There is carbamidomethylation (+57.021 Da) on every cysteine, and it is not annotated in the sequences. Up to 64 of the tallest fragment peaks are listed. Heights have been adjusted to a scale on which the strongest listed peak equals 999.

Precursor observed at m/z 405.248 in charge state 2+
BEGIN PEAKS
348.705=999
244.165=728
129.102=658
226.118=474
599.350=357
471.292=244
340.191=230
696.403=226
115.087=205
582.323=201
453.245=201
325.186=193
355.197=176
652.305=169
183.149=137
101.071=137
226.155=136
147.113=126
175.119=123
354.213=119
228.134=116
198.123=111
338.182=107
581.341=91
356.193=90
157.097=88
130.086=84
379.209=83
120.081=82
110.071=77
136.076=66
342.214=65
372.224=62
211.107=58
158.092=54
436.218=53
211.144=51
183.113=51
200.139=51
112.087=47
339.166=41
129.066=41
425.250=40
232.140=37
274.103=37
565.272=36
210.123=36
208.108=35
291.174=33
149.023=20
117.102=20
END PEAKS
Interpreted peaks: 147.11 -> y1; 244.17 -> y2; 372.22 -> y3; 471.29 -> y4; 599.35 -> y5; 696.40 -> y6; 348.71 -> y6++; 211.14 -> b2; 129.10 -> y1-H2O; 130.09 -> y1-NH3; 226.16 -> y2-H2O; 354.21 -> y3-H2O; 355.20 -> y3-NH3; 582.32 -> y5-NH3; 340.19 -> y6-NH3++; 183.15 -> a2; 198.12 -> int PQ-CO; 200.14 -> int QV-CO; 226.12 -> int PQ; 228.13 -> int QV; 325.19 -> int PQV; 356.19 -> int QVQ; 453.25 -> int PQVQ; 101.07 -> imm(Q)
Top candidate: LPQVQPK
Reliability: near certain, 99%
Modifications: none
Molecular formula: C37H64N10O10
Calculated mass: 808.4807 Da
Share of listed intensity explained: 77%
Cleavages seen: 6 of 6
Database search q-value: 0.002
Measured neutral mass: 808.481 Da
Residues whose order the peaks leave open: none

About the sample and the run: Species of origin: Synechococcus elongatus PCC 7942 = FACHB-805. Experimental condition: strain: PCC 7942; material: isolated thylakoid membranes; genotype: wild type; medium: BG11; treatment: growth light (40 µmol photons m-2 s-1); time: 14 days. The digestion used trypsin. Acquired on Q Exactive.